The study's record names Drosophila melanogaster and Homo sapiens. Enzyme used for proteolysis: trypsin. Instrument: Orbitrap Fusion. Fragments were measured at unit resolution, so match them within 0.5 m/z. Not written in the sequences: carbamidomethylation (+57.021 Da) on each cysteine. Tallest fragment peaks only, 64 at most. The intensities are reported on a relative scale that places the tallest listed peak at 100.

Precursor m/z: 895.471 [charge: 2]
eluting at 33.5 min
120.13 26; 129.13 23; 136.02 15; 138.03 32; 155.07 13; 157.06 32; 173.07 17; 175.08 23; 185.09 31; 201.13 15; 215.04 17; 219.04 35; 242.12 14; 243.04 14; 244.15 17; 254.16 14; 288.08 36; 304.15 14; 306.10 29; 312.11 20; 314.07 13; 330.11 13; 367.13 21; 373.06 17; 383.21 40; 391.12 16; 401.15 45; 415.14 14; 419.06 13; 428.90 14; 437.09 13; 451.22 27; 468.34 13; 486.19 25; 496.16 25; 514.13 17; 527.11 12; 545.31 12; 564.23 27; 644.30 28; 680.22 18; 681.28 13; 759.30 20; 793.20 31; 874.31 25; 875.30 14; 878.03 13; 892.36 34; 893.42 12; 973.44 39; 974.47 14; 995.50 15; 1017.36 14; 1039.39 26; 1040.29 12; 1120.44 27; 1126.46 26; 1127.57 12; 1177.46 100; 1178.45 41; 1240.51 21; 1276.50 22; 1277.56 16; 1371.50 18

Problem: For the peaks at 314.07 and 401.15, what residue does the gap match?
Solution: Gap of 87.08 observed, consistent with residue mass 87.03 for serine (S).

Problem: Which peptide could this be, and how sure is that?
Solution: ALESLVGFVDDVQLER (very high, 99%)

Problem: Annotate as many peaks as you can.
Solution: 120.13 (Imm-F) | 157.06 (a(2) or y(1)-18) | 175.08 (y(1)) | 185.09 (b(2)) | 304.15 (y(2)) | 314.07 (b(3)) | 373.06 (a(4)) | 383.21 (b(4)-18) | 401.15 (b(4)) | 486.19 (a(5)) | 496.16 (b(5)-18) | 514.13 (b(5)) | 545.31 (y(4)) | 644.30 (y(5)) | 759.30 (y(6)) | 874.31 (y(7)) | 875.30 (y(7) iso1) | 973.44 (y(8)) | 974.47 (y(8) iso1) | 1120.44 (y(9)) | 1177.46 (y(10)) | 1178.45 (y(10) iso1) | 1276.50 (y(11)) | 1277.56 (y(11) iso1)

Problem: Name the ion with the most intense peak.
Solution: Peak at m/z 1177.46, assigned y(10): the last 10 residues (GFVDDVQLER), charge 1+.

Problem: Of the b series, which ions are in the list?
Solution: b2, b3, b4 and b5.